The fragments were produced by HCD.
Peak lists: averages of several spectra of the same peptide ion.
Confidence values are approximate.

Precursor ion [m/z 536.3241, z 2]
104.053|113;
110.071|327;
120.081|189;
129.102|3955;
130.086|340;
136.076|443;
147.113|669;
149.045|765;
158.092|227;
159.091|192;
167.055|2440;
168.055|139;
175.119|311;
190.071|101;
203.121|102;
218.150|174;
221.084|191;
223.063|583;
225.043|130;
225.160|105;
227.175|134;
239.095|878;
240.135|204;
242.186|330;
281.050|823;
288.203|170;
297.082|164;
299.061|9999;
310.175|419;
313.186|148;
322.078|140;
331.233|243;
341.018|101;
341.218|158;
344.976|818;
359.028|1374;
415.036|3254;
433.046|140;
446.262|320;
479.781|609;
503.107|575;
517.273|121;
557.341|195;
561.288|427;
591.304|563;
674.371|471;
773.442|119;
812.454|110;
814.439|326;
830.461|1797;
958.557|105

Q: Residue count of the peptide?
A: 10 residues in total.

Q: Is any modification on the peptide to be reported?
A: Yes. To report: deamidation on N6.

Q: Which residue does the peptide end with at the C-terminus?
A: It is lysine (K).

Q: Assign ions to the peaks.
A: 147.11 y1 +K, 218.15 y2 +A, 331.23 y3 +L, 446.26 y4 +D, 561.29 y5 +N[Deamidated], 674.37 y6 +L, 773.44 y7 +V, 830.46 y8 +G, 958.56 y9 +K, 479.78 y9(2+), 242.19 b2 +LK, 129.10 y1-18, 130.09 y1-17, 812.45 y8-18, 225.16 b2-17

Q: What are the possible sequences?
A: {"LKGVLN[Deamidated]DLAK": "99%"}

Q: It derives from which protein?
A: Chaperone protein ClpB (clpB, P63284), residues 259 to 268.

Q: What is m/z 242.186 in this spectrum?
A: Assignment for m/z 242.186: b2, i.e. the first 2 residues (LK), charge 1+.

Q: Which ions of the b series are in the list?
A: b2.